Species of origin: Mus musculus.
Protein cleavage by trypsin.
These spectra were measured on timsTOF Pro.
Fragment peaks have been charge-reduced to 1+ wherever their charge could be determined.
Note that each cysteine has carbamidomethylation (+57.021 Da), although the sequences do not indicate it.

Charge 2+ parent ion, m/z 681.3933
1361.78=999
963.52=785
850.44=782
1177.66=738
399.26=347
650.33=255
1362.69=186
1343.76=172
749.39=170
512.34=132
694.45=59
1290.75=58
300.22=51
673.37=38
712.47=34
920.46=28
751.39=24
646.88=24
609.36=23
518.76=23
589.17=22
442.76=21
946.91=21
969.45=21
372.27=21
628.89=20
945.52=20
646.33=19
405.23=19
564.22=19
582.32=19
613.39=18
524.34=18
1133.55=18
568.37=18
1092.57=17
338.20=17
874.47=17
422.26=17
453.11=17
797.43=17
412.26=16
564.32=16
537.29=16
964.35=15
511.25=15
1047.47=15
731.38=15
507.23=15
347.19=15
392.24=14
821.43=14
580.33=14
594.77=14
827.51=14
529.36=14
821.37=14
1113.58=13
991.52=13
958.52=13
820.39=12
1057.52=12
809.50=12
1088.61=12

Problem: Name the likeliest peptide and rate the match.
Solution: AIK[hydroxyisobutyryl]LTVNDFVR
Est. probability: 0.90
Alternatives: none

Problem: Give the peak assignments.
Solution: b3 399.26, b4 512.34, y9-18(2+) 580.33, b5 613.39, y5 650.33, b6-18 694.45, b6 712.47, y6-18 731.38, y6 749.39, y7 850.44, y8-18 945.52, y8 963.52, b9 1088.61, y9 1177.66, y10 1290.75, parent 1361.78

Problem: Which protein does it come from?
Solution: Electrogenic aspartate/glutamate antiporter SLC25A12, mitochondrial (Slc25a12, Q8BH59), residues 404 to 414 (shared; other genes: 1).